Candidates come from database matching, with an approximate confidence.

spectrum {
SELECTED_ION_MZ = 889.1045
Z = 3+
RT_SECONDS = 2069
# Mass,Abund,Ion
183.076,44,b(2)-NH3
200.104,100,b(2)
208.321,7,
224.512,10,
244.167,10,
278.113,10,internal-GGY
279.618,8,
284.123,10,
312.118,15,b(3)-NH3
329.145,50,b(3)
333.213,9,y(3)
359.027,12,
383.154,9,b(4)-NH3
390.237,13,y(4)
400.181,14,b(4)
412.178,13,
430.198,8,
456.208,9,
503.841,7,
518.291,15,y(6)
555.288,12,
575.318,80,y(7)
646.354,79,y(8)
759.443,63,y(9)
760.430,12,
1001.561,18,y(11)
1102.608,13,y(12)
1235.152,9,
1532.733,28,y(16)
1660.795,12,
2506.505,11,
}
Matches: {"AQEATQGGYVKGDEETLELAGGAGSVK": "90%"}
Modifications: none
Molecular formula: C112H181N31O44
Mass error: +1.4 ppm
Backbone bonds with an ion: 12 of 26
Organism: Sordaria macrospora
Measured neutral mass: 2664.292 Da

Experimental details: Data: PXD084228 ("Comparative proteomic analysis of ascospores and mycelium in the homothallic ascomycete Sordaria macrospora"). The sample was taken from Sordaria macrospora. Sample conditions: genotype: wild type; medium: SWG medium. Protease for the digest: trypsin. Acquisition details: instrument Q Exactive HF, fragmentation HCD.